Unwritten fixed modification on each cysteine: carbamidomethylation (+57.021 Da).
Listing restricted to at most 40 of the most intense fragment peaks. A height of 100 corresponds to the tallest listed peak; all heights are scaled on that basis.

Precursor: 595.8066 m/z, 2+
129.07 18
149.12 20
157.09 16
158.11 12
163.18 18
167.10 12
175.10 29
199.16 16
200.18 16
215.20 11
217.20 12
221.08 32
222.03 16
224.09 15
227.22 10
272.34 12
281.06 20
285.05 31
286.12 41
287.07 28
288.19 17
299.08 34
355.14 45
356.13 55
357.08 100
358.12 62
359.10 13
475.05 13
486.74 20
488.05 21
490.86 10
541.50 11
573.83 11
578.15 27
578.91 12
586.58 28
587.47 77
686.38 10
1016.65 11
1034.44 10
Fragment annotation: no ion series assigned
Top hit: not identified

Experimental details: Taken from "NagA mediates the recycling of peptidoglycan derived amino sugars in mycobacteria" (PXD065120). The sample was taken from Mycolicibacterium smegmatis. Sample conditions: material: whole cells; medium: Middlebrook 7H9; time: mid-exponential phase (OD600 0.8); genotype: wild type. The protease here was trypsin. Spectra were acquired on Orbitrap Fusion. Fragments were measured at unit resolution, so match them within 0.5 m/z.